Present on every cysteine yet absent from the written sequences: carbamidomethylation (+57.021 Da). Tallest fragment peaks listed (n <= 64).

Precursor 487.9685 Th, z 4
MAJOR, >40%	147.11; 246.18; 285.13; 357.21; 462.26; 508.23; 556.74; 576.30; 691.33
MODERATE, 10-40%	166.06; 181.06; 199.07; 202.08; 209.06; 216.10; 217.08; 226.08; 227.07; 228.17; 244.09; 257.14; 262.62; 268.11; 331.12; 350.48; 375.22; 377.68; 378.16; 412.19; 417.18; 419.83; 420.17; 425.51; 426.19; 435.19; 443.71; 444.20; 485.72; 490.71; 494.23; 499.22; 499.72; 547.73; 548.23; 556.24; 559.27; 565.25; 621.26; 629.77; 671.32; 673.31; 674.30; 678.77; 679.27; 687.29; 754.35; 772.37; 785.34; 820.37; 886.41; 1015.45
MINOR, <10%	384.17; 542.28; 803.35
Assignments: 147.11 (y1+) | 246.18 (y2+) | 375.22 (y3+) | 462.26 (y4+) | 576.30 (y5+) | 691.33 (y6+) | 820.37 (y7+) | 285.13 (b2+) | 542.28 (b4+) | 671.32 (b5+) | 772.37 (b6+) | 886.41 (b7+) | 443.71 (b7++) | 1015.45 (b8+) | 508.23 (b8++) | 565.25 (b9++) | 629.77 (b10++) | 687.29 (b11++) | 228.17 (y2-H2O+) | 357.21 (y3-H2O+) | 559.27 (y5-NH3+) | 673.31 (y6-H2O+) | 674.30 (y6-NH3+) | 803.35 (y7-NH3+) | 754.35 (b6-H2O+) | 377.68 (b6-H2O++) | 435.19 (b7-NH3++) | 499.22 (b8-H2O++) | 499.72 (b8-NH3++) | 556.24 (b9-H2O++) | 556.74 (b9-NH3++) | 621.26 (b10-NH3++) | 678.77 (b11-NH3++) | 257.14 (a2+) | 199.07 (internal SE-H2O) | 202.08 (internal NS) | 216.10 (internal TN) | 217.08 (internal SE) | 226.08 (internal NE-H2O) | 244.09 (internal NE) | 331.12 (internal NSE) | 679.27 (b11-NH3++ isotope)
Putative peptide: FHKEETNENEDNSEVK
Estimated probability: 99%
Theoretical neutral mass: 1947.8446 Da
Intensity explained: 79%
Backbone bonds with an ion: 13 of 15
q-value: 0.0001
Source protein: Phosphoglycerate kinase (GL50803_0090872, A8BGV6)
Residues: 124-139
Protein's organism: Giardia intestinalis
Observed mass: 1947.845 Da

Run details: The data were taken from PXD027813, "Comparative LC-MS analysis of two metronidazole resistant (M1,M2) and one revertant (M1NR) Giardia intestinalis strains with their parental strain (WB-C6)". Organism(s): Giardia lamblia ATCC 50803. Proteomic comparison of two UV-mutagenesis-derived, in vitro selected metronidazole-resistant Giardia intestinalis lines (M1, M2) and a spontaneous sensitive revertant (M1NR) with their parental line WB-C6, to find changes underlying metronidazole resistance. Four replicates per line were grown without metronidazole; M1 was also grown with 20 µM metronidazole. Experimental condition: material: trophozoite cells; medium: TYI-S-33; strain: WB-C6; genotype: parental, metronidazole sensitive. Protease used: trypsin. Data were collected with HCD fragmentation on Q Exactive Plus.